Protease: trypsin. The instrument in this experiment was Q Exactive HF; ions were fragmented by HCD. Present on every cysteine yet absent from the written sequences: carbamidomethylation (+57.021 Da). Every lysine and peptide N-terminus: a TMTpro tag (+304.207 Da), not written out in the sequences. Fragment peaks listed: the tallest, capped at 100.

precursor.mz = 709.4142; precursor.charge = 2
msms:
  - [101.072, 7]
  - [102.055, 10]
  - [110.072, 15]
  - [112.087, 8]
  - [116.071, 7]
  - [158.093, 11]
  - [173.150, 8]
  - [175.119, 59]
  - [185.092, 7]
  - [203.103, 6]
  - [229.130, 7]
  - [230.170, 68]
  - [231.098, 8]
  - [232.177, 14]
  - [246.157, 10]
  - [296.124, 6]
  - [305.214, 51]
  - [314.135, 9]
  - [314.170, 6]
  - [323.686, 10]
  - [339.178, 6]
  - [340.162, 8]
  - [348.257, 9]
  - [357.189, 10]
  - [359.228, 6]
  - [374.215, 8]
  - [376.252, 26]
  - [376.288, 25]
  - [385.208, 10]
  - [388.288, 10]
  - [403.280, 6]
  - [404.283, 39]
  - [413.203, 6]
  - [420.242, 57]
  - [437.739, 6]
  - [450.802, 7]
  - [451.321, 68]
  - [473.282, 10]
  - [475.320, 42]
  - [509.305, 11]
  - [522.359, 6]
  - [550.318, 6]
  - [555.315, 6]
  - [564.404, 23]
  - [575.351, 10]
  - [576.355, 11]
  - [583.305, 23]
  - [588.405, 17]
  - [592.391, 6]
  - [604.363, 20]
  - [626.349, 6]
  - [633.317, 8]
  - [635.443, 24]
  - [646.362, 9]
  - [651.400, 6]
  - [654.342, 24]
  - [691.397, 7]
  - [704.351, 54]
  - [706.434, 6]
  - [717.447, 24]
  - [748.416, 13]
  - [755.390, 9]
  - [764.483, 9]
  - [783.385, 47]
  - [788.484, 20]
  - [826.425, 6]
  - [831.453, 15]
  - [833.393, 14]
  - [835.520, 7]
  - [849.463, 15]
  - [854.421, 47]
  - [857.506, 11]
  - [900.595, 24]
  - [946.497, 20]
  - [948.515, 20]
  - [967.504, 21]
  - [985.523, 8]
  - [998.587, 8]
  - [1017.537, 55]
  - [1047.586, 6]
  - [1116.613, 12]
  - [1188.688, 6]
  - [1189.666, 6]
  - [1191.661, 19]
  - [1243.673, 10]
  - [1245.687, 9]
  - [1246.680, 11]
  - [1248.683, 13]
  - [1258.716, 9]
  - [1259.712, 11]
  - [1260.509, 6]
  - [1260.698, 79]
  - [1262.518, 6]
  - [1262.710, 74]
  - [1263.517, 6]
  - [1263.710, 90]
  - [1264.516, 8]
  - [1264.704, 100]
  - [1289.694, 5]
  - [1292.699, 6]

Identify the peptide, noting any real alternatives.
DYAEAIK (confidence 99%)

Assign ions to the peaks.
y1	451.321
b1	420.242
tag ion	305.214
b5	854.421
b4	783.385
b3	654.342
y3	635.443
b2	583.305
y2	564.404
b6	967.504
imm. E	102.055
a4	755.390
y4	764.483
y6	998.587
y5	835.520
a3	626.349
a5	826.425
a2	555.315